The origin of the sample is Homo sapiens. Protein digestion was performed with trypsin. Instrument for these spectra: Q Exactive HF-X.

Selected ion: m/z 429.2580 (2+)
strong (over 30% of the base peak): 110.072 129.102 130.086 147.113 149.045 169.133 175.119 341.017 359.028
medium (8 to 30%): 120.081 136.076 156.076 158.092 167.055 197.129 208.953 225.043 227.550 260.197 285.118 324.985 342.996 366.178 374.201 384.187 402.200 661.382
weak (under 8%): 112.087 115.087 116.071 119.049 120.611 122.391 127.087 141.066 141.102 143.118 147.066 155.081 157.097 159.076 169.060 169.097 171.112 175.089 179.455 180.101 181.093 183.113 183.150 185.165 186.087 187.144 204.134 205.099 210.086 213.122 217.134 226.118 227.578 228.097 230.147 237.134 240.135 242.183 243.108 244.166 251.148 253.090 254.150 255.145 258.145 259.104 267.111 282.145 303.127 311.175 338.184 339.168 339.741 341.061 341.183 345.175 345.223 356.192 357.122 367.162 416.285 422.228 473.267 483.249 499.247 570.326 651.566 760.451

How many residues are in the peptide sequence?
It has 9 residues.

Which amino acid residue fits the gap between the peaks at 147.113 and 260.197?
Spacing 113.084 -> leucine or isoleucine (L/I), residue mass 113.084.

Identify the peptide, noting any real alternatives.
PVGSTGVIK, probability 99%

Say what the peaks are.
- 129.10: y_1-18
- 130.09: y_1-17
- 147.11: y_1
- 169.13: a_2
- 197.13: b_2
- 240.14: int. TGV-18
- 254.15: b_3
- 258.15: int. TGV
- 260.20: y_2
- 341.18: b_4
- 345.18: int. VGST
- 416.29: y_4
- 499.25: b_6
- 661.38: y_7
- 760.45: y_8

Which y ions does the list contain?
y1, y2, y4, y7 and y8.

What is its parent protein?
PDZ and LIM domain protein 5 (PDLIM5, Q96HC4), residues 351 to 359.